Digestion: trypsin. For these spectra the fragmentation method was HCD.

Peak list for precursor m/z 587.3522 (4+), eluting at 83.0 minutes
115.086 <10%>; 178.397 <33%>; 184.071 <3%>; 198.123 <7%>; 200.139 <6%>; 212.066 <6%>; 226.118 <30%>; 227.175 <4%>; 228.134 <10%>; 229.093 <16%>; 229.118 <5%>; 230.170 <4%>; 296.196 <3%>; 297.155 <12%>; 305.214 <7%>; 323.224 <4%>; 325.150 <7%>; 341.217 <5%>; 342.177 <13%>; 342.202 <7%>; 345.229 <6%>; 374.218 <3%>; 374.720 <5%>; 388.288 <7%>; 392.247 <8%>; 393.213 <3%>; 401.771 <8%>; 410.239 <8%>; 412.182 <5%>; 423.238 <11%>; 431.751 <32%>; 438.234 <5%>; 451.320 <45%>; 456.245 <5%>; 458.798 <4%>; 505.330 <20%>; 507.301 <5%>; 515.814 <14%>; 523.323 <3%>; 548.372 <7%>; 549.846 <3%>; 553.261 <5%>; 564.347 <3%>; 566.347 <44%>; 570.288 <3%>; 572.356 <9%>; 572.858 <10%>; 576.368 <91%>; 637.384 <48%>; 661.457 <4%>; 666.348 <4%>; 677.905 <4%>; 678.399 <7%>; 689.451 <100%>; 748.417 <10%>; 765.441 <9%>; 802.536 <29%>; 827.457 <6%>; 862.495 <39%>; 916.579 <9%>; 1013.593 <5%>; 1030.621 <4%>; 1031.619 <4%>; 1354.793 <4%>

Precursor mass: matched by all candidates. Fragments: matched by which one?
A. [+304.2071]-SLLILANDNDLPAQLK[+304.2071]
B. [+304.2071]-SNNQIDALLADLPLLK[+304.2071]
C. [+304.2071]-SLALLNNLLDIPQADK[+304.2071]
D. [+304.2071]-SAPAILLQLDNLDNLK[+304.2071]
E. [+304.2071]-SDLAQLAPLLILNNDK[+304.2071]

Choice C ([+304.2071]-SLALLNNLLDIPQADK[+304.2071]). Match counts for b and y ions: 3 for A, 2 for B, 13 for C, 2 for D and 3 for E.

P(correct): 99%
Labelled peaks:
198.123 int. PQ-CO
200.139 int. LN-CO
226.118 int. PQ
227.175 int. LL
228.134 int. LN
229.093 int. NN
229.118 int. LD
297.155 int. PQA
305.214 tag ion
341.217 int. LLN
342.177 int. LNN
342.202 int. LLD
374.218 y4-H2O++
392.247 b1+
410.239 int. IPQA
412.182 int. PQAD
423.238 y5-NH3++
431.751 y5++
451.320 y1+
456.245 int. NLLD
505.330 b2+
548.372 a3+
566.347 y2+
576.368 b3+
637.384 y3+
661.457 a4+
689.451 b4+
748.417 y4-NH3+
765.441 y4+
802.536 b5+
862.495 y5+
916.579 b6+
1013.593 b7-NH3+
1030.621 b7+
1031.619 b7+ 13C
1354.793 b10-NH3+